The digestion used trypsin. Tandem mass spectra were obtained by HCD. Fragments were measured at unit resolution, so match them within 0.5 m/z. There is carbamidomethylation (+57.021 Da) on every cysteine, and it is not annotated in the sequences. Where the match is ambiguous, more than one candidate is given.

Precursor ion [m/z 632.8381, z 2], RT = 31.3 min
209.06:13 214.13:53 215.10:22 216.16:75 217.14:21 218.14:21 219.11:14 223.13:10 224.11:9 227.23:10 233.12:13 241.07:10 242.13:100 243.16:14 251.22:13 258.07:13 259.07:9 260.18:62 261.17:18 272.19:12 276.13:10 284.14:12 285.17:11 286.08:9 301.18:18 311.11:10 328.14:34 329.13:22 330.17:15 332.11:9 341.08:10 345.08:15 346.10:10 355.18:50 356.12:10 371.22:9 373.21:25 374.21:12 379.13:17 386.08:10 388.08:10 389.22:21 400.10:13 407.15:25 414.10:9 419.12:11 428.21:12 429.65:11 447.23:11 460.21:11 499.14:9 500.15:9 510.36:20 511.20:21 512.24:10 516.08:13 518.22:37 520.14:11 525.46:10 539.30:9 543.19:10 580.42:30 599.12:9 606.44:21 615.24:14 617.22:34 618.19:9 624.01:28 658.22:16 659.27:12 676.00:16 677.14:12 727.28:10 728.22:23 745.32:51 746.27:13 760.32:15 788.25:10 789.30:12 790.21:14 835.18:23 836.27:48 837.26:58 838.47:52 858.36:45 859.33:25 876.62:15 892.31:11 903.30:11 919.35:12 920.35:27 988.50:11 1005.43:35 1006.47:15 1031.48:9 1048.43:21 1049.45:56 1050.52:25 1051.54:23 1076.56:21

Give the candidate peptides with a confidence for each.
  STAFIQVYHAK (99%)

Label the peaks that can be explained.
218.14: y2 | 355.18: y3 | 518.22: y4 | 617.22: y5 | 745.32: y6 | 858.36: y7 | 1005.43: y8 | 1076.56: y9 | 260.18: b3 | 407.15: b4 | 520.14: b5 | 988.50: y8-NH3 | 242.13: b3-H2O | 389.22: b4-H2O | 379.13: a4 | 624.01: prec-H2O 2+ | 356.12: y3 M+1 | 618.19: y5 M+1 | 746.27: y6 M+1 | 859.33: y7 M+1 | 1006.47: y8 M+1

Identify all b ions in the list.
b3, b4 and b5.

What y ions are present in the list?
y2, y3, y4, y5, y6, y7, y8 and y9.